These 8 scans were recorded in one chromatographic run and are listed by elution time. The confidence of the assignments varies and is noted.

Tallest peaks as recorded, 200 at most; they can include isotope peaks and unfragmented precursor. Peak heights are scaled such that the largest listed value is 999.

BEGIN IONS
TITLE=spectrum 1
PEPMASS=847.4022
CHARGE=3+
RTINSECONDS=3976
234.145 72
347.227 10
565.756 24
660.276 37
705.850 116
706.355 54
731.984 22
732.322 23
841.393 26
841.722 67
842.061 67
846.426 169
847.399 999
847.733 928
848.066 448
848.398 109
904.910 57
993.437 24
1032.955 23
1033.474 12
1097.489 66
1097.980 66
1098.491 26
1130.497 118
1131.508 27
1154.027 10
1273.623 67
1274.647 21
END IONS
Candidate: MREQDYAVHHGQQVEQQEISK
Probability correct: 90%
Other possibilities: none
Formula: C106H166N34O37S; Theoretical neutral mass: 2539.1874 Da; Error: -1.0 ppm; Intensity explained: 91%; Backbone bonds with an ion: 8 of 20; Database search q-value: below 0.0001
Annotation:
ion	m/z
y2+	234.15
y3+	347.23
b9++	565.76
b5+	660.28
y12++	705.85
y12++ iso1	706.36
parent-H2O+++	841.39
parent-NH3+++	841.72
parent-NH3+++ iso1	842.06
parent+++	847.40
parent+++ iso1	847.73
parent+++ iso2	848.07
parent+++ iso3	848.40
b15++	904.91
b8+	993.44
b17++	1032.96
b18++	1097.49
b9+	1130.50
b9+ iso1	1131.51
b19++	1154.03
y11+	1273.62

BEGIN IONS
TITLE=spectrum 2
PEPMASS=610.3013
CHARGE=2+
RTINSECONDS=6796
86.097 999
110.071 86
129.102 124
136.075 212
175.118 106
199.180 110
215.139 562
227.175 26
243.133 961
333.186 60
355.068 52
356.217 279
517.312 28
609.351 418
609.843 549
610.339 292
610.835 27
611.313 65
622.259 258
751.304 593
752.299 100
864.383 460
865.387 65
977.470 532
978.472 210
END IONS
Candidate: LELLEC[+57.0215]EGTR
Probability correct: 50%
Other possibilities: LELIEC[+57.0215]EGTR, probability 50%
Annotation (best match):
ion	m/z
L/I immonium	86.10
y1+	175.12
internal LL-CO	199.18
a2+	215.14
internal LL	227.18
b2+	243.13
y3+	333.19
b3+	356.22
y5+	622.26
y6+	751.30
y7+	864.38
y7+ iso1	865.39
y8+	977.47
y8+ iso1	978.47

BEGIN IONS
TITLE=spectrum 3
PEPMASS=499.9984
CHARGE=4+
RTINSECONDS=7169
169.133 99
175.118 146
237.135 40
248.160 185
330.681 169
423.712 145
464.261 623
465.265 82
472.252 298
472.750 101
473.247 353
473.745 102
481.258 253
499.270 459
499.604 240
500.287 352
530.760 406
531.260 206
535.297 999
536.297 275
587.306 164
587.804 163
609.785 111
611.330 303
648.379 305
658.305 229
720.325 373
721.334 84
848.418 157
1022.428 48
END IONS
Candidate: VHINFAPPVTEYHEDTK
Probability correct: 90%
Other possibilities: none
Formula: C91H133N23O28; Theoretical neutral mass: 1995.9690 Da; Error: -2.3 ppm; Intensity explained: 22%; Backbone bonds with an ion: 7 of 16; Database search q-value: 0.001
Annotation:
ion	m/z
b2+	237.14
y2+	248.16
b4+	464.26
b4+ iso1	465.27
y10++	609.79
b5+	611.33
y11++	658.31
y8+	1022.43

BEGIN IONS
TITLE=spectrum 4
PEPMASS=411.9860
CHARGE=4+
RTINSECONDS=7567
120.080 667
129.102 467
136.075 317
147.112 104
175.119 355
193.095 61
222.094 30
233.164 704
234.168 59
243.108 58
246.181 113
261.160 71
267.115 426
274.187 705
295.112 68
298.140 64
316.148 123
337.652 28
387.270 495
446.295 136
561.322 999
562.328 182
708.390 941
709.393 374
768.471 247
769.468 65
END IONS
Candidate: MYGGQVIKPGNIIVR
Probability correct: 90%
Other possibilities: none
Formula: C74H125N21O19S; Theoretical neutral mass: 1643.9181 Da; Error: -2.0 ppm; Intensity explained: 35%; Backbone bonds with an ion: 5 of 14; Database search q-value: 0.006
Annotation:
ion	m/z
Y immonium	136.08
y1+	175.12
internal GGQ	243.11
a2+	267.12
y2+	274.19
b2+	295.11
y3+	387.27
y7+	768.47
y7+ iso1	769.47

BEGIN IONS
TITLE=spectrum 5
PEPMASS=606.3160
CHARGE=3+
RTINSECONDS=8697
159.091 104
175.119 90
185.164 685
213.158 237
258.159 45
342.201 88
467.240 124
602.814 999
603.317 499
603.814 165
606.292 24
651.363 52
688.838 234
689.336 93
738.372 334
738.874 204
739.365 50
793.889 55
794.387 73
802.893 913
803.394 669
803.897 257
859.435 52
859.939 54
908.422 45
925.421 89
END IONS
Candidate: VIEVGDPQRGDVMVFR
Probability correct: 90%
Other possibilities: none
Formula: C79H129N23O24S; Theoretical neutral mass: 1815.9302 Da; Error: -2.2 ppm; Intensity explained: 92%; Backbone bonds with an ion: 7 of 15; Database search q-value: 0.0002
Annotation:
ion	m/z
y1+	175.12
a2+	185.16
b2+	213.16
b3+	342.20
y10++	602.81
y10++ iso1	603.32
y10++ iso2	603.81
y5+	651.36
y12++	688.84
y12++ iso1	689.34
y13++	738.37
y13++ iso1	738.87
y14-H2O++	793.89
y14-NH3++	794.39
y14++	802.89
y14++ iso1	803.39
y14++ iso2	803.90
y15++	859.44
y15++ iso1	859.94

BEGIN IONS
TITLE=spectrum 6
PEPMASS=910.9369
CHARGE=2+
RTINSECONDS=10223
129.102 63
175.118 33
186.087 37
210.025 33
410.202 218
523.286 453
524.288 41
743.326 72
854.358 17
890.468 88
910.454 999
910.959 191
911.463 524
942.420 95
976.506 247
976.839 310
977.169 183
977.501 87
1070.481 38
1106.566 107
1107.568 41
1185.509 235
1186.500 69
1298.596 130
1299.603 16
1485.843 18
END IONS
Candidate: [-17.0265]-QLANLLDQAQGSDEHAK
Probability correct: 90%
Other possibilities: none
Formula: C76H121N23O29; Theoretical neutral mass: 1819.8701 Da; Error: -5.9 ppm; Intensity explained: 33%; Backbone bonds with an ion: 6 of 16; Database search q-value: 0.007
Annotation:
ion	m/z
y1-H2O+	129.10
internal AN	186.09
b4+	410.20
b5+	523.29
b5+ iso1	524.29
y7+	743.33
y8-NH3+	854.36
y9+	942.42
y10+	1070.48
y11+	1185.51
y12+	1298.60
y12+ iso1	1299.60

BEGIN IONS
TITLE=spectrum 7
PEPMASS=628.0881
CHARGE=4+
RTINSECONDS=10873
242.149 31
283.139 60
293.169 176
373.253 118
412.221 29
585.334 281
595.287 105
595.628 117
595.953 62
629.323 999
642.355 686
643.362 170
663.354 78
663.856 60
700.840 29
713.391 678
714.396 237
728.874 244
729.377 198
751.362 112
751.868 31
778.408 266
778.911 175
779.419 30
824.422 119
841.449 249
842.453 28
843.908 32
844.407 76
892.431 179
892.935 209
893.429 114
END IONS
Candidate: AKDVLNAAEKEGVMVLQAGPDVVR
Probability correct: 90%
Other possibilities: none
Formula: C108H185N31O35S; Theoretical neutral mass: 2508.3370 Da; Error: -5.5 ppm; Intensity explained: 64%; Backbone bonds with an ion: 8 of 23; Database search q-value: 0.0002
Annotation:
ion	m/z
internal LQ	242.15
y5++	293.17
y3+	373.25
y8-H2O++	412.22
y5+	585.33
y6+	642.36
y6+ iso1	643.36
b13++	663.35
b13++ iso1	663.86
y7+	713.39
y7+ iso1	714.40
b14++	728.87
b14++ iso1	729.38
b15++	778.41
b15++ iso1	778.91
b15++ iso2	779.42
y8-NH3+	824.42
y8+	841.45
y8+ iso1	842.45

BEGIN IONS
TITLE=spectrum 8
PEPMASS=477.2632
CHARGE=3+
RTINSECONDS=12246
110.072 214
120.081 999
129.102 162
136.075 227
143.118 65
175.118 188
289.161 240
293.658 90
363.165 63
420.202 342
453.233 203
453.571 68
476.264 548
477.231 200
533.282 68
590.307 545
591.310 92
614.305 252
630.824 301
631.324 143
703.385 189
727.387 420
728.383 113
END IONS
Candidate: DGRWVIIGLMGGR
Probability correct: 95%
Other possibilities: DGRWVLIGLMGGR, probability 5%
Formula: C63H104N20O16S; Theoretical neutral mass: 1428.7660 Da; Error: +1.2 ppm; Intensity explained: 41%; Backbone bonds with an ion: 7 of 12; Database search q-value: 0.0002
Annotation (best match):
ion	m/z
y1+	175.12
y3+	289.16
y4+	420.20
y5+	533.28
y6+	590.31
y6+ iso1	591.31
b5+	614.31
y7+	703.39
b6+	727.39

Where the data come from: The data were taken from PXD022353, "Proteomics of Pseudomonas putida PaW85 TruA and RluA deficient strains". Source organism: Pseudomonas putida KT2440. Recorded for this sample: strain: PaW85 (KT2440 isogenic); material: whole cells; genotype: rluA deletion; medium: M9 glucose + casamino acids; time: mid-log phase. Digestion of the proteins employed trypsin. The mass spectrometer was LTQ Orbitrap XL.